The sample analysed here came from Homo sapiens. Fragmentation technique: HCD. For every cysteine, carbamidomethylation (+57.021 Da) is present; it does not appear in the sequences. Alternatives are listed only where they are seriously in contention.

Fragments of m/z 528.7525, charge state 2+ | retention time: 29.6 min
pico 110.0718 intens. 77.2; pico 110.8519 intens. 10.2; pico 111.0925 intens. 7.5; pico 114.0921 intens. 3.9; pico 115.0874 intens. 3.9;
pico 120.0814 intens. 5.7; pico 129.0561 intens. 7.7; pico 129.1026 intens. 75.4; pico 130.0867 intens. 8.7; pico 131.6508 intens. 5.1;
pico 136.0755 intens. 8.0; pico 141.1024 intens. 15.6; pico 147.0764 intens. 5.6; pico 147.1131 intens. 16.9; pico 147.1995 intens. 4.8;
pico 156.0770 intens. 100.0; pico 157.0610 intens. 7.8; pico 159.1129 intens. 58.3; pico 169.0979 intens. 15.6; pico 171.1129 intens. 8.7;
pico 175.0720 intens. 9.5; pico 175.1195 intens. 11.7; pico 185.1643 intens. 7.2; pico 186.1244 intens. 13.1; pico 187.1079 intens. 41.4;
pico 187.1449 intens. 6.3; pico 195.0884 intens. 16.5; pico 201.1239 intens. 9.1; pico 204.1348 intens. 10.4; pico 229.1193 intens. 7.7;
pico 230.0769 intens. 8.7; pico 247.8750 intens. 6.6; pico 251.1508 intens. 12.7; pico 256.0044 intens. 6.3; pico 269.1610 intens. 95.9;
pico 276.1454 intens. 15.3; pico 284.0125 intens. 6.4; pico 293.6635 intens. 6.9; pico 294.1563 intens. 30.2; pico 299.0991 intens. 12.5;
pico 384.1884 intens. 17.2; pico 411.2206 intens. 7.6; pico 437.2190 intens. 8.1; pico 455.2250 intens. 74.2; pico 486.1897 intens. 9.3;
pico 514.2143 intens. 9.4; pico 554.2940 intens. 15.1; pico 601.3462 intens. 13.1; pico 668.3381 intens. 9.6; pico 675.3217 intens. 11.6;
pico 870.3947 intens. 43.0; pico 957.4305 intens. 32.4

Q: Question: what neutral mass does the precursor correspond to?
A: M = (m/z − 1.00728) × 2 = 1055.490 Da.

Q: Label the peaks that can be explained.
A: 156.0770 = y1 +H; 269.1610 = y2 +L; 384.1884 = y3 +D; 455.2250 = y4 +A; 554.2940 = y5 +V; 668.3381 = y6 +N; 870.3947 = y8 +SD; 957.4305 = y9 +S; 187.1079 = b2 +VS; 251.1508 = y2-H2O; 437.2190 = y4-H2O; 169.0979 = b2-H2O; 159.1129 = a2; 147.0764 = internal SS-CO; 157.0610 = internal SS-H2O; 171.1129 = internal VA; 175.0720 = internal SS; 201.1239 = internal DL-CO; 229.1193 = internal DL; 230.0769 = internal DN; 110.0718 = imm. H

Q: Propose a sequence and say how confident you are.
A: VSSDNVADLH (almost certain, 99%)

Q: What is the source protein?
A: Proteasome subunit beta type-5 (PSMB5, P28074), residues 246 to 255.

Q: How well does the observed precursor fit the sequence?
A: We calculate m/z 528.7515, so the error is +2.0 ppm.

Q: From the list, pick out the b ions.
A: b2.

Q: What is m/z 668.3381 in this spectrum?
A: The peak at m/z 668.3381 is assigned to y6, which represents the last 6 residues (NVADLH), charge 1+.